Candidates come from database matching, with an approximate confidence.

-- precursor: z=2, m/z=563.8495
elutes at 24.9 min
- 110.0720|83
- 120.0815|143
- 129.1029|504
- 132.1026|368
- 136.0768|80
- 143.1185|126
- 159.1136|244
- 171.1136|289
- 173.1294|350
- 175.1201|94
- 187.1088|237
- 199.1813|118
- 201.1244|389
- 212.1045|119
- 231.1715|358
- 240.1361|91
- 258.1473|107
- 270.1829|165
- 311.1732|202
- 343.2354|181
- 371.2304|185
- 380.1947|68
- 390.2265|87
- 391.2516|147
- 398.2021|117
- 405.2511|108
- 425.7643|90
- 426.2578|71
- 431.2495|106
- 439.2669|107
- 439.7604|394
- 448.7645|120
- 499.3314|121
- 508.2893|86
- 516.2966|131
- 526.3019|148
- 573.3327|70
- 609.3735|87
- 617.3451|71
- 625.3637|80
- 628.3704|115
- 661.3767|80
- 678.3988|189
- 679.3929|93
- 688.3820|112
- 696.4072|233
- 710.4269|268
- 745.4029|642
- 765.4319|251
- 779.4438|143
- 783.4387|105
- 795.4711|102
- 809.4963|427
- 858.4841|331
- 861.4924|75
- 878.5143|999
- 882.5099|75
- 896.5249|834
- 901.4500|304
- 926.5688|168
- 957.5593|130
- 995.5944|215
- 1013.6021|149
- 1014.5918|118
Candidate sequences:
  LSGLKPNVSVL (prob. 99%)
Monoisotopic mass: 1125.6758 Da
Precursor mass error: +7.7 ppm
Explained intensity: 57%
Bond coverage: 9 of 10
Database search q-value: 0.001
Measured neutral mass: 1125.684 Da
Termini: one end was not made by the enzyme
Order not shown by the fragments: P6-N7
Marked peaks: b9-H2O = 878.5143 | b9 = 896.5249 | b8 = 809.4963 | b9-H2O²⁺ = 439.7604 | b2 = 201.1244 | y1 = 132.1026 | y2 = 231.1715 | a2 = 173.1294 | int. GL = 171.1136 | b7 = 710.4269 | int. VS-CO = 159.1136 | int. VS = 187.1088 | b10 = 995.5944 | int. PNV = 311.1732 | b4 = 371.2304 | a4 = 343.2354 | y9 = 926.5688 | y10 = 1013.6021 | int. GL-CO = 143.1185 | b5 = 499.3314 | b9²⁺ = 448.7645 | int. PN = 212.1045 | y6 = 628.3704 | b8²⁺ = 405.2511 | int. KPNV = 439.2669 | b3 = 258.1473 | b3-H2O = 240.1361

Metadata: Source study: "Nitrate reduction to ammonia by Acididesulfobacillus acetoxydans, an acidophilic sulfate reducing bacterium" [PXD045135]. Sample origin: Acididesulfobacillus acetoxydans. Sample conditions: strain: DSM 29876; material: cells; medium: anoxic basal medium with glycerol and yeast extract; time: mid-exponential phase; treatment: nitrate as electron acceptor (20 mM nitrate). Digestion enzyme: trypsin. Fragmentation: HCD; instrument: Orbitrap Exploris 480.